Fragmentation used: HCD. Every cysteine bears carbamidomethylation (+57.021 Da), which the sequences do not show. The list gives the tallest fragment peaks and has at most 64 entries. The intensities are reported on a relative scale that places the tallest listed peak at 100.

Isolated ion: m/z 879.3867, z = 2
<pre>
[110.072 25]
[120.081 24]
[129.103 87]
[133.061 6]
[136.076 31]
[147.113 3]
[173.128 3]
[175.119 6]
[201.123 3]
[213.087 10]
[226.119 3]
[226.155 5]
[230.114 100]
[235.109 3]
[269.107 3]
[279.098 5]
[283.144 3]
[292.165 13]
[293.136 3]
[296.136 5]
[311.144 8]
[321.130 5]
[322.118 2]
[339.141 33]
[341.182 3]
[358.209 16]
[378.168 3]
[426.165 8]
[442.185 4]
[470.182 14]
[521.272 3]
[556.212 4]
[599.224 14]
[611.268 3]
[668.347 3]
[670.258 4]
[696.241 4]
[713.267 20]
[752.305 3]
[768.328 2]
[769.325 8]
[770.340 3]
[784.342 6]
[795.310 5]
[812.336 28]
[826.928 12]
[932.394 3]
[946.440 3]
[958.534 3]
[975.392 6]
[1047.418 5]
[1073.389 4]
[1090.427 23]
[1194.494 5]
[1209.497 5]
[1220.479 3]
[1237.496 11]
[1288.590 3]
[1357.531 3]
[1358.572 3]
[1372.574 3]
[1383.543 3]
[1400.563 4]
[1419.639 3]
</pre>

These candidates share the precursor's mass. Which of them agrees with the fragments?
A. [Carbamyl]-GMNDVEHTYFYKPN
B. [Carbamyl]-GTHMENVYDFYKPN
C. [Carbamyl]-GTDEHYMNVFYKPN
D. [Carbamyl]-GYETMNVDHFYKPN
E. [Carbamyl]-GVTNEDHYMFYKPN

[Carbamyl]-GTHMENVYDFYKPN, listed as B. b and y ions matched: 8 for A, 17 for B, 8 for C, 8 for D and 8 for E.

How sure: 99%
Labelled peaks: 110.072 H immonium, 120.081 F immonium, 133.061 y1, 136.076 Y immonium, 213.087 y2-NH3, 226.155 int. KP, 230.114 y2, 269.107 int. HM, 279.098 int. YD, 292.165 int. YK, 311.144 a3, 321.130 b3-H2O, 339.141 b3, 341.182 y3-NH3, 358.209 y3, 378.168 int. VYD, 426.165 int. YDF, 442.185 a4, 470.182 b4, 521.272 y4, 599.224 b5, 668.347 y5, 696.241 b6-NH3, 713.267 b6, 770.340 y12-NH3^2+, 784.342 a7, 795.310 b7-NH3, 812.336 b7, 946.440 y7, 975.392 b8, 1090.427 b9, 1209.497 a10, 1220.479 b10-NH3, 1237.496 b10, 1288.590 y10, 1383.543 b11-NH3, 1400.563 b11, 1419.639 y11